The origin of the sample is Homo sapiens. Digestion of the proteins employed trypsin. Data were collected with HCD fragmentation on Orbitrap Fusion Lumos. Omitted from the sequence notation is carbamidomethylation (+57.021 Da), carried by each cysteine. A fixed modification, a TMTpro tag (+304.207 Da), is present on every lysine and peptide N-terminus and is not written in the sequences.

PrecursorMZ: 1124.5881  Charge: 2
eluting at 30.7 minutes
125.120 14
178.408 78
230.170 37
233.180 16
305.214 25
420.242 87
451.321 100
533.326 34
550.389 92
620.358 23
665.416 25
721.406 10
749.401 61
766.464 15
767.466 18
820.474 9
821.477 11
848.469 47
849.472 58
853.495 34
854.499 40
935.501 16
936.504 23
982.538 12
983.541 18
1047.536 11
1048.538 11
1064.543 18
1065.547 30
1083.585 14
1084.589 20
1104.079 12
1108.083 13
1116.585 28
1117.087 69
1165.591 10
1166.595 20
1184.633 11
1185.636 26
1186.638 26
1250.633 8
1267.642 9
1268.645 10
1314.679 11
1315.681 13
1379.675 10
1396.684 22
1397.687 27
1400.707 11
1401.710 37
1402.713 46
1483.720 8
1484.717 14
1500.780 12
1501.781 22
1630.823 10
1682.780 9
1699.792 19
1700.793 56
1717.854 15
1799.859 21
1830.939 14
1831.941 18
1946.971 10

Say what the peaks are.
y1 +K = 451.32 | y2 +V = 550.39 | y3 +D = 665.42 | y4 +T = 766.46 | y5 +S = 853.50 | y6 +E = 982.54 | y7 +T = 1083.59 | y8 +T = 1184.63 | y10 +SE = 1400.71 | b1 +D = 420.24 | b2 +L = 533.33 | b3 +S = 620.36 | b4 +E = 749.40 | b5 +V = 848.47 | b6 +S = 935.50 | b7 +E = 1064.54 | b8 +T = 1165.59 | a4 = 721.41 | a5 = 820.47 | cleaved tag = 305.21

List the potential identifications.
DLSEVSETTESTDVK
Estimated confidence: 0.99
Other candidates: none

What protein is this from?
N-alpha-acetyltransferase 10 (NAA10, P41227), residues 211 to 225.

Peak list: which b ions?
b1, b2, b3, b4, b5, b6, b7 and b8.